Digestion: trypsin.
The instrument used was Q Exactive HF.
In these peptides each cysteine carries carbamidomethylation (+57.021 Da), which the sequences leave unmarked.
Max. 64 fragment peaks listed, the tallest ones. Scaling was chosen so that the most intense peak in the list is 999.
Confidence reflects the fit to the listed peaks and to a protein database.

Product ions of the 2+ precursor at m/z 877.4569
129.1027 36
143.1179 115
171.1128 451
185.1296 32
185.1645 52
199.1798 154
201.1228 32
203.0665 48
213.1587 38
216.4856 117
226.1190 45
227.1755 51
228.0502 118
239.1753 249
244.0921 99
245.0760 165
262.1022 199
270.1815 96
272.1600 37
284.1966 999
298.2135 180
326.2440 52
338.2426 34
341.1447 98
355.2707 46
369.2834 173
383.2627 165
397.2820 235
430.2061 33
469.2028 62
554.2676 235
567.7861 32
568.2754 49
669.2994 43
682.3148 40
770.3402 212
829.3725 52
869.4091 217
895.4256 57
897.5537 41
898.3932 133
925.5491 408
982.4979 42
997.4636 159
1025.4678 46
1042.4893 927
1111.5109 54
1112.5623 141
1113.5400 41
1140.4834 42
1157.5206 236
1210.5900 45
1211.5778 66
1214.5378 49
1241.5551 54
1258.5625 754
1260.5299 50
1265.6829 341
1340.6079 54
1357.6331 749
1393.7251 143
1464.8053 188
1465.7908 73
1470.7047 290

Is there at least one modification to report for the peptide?
No, nothing to report.

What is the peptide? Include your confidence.
VAIIVTDGRPQDQVNE, probability 99%

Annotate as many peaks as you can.
y2 (262.1022) | y7 (829.3725) | y9 (1042.4893) | y10 (1157.5206) | y11 (1258.5625) | y12 (1357.6331) | y13 (1470.7047) | b2 (171.1128) | b3 (284.1966) | b4 (397.2820) | b9 (925.5491) | b12 (1265.6829) | b13 (1393.7251) | y2-H2O (244.0921) | y2-NH3 (245.0760) | y9-NH3 (1025.4678) | y10-NH3 (1140.4834) | y11-NH3 (1241.5551) | y12-NH3 (1340.6079) | a2 (143.1179) | a4 (369.2834) | a9 (897.5537) | internal AI (185.1296) | internal IV-CO (185.1645) | internal II-CO (199.1798) | internal VT (201.1228) | internal IV (213.1587) | internal PQ (226.1190) | internal II (227.1755) | internal AII (298.2135) | internal IIV (326.2440) | internal PQD (341.1447) | internal TDGR (430.2061) | internal PQDQ (469.2028) | internal PQDQV (568.2754) | internal PQDQVN (682.3148)

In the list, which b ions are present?
b2, b3, b4, b9, b12 and b13.

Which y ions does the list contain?
y2, y7, y9, y10, y11, y12 and y13.

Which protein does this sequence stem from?
Matrilin-3 (Matn3, O35701), residues 185 to 200.